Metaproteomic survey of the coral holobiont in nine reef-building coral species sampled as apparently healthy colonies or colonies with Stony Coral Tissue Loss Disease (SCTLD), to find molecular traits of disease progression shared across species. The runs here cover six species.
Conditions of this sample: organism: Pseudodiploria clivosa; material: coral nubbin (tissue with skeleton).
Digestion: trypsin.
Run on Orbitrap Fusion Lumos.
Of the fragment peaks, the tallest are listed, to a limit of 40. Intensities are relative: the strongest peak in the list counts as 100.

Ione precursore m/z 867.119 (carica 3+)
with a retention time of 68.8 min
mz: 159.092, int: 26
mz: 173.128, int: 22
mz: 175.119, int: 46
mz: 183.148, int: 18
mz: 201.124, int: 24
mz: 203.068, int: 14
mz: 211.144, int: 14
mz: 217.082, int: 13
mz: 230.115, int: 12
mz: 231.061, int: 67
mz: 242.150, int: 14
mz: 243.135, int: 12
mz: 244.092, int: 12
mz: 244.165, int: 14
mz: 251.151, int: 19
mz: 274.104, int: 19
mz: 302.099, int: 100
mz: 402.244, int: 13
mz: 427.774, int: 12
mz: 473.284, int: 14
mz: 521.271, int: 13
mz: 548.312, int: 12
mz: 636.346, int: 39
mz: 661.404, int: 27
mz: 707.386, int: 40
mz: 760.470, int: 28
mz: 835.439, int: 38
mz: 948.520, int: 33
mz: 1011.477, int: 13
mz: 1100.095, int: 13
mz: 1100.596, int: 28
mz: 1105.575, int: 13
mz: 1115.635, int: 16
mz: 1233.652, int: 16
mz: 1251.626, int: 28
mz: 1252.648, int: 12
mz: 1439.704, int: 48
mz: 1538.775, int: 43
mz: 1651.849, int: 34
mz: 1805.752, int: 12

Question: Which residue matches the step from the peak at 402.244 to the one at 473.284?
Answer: It works out to 71.040, which fits alanine (A) (residue mass 71.037).

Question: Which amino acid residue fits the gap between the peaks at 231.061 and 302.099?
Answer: Observed 71.038, residue mass 71.037, matched to alanine (A).

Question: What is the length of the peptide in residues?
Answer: 24 residues in total.

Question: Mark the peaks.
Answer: y1+ +R 175.12 | y3+ +VQ 402.24 | y4+ +A 473.28 | y5+ +Y 636.35 | y6+ +A 707.39 | y7+ +Q 835.44 | y8+ +L 948.52 | y11+ +SSE 1251.63 | y13+ +ST 1439.70 | y14+ +V 1538.78 | y20++ 1100.10 | b2+ +DD 231.06 | b3+ +A 302.10 | b16+ 1651.85 | y23-H2O++ 1233.65 | a2+ 203.07 | a3+ 274.10 | int. SL-CO 173.13 | int. SL 201.12 | int. SE 217.08 | int. LQ 242.15 | int. EL 243.14 | int. IH 251.15 | int. PSLIHL 661.40 | y20++ isotope 1100.60

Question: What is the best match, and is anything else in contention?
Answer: DDAVPSLIHLVSTSSELQAYAVQR [99%]

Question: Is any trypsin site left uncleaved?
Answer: There are none.

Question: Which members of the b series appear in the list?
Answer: b2, b3 and b16.

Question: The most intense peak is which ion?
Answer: Identity of m/z 302.099: b3+ - the first 3 residues (DDA), charge 1+.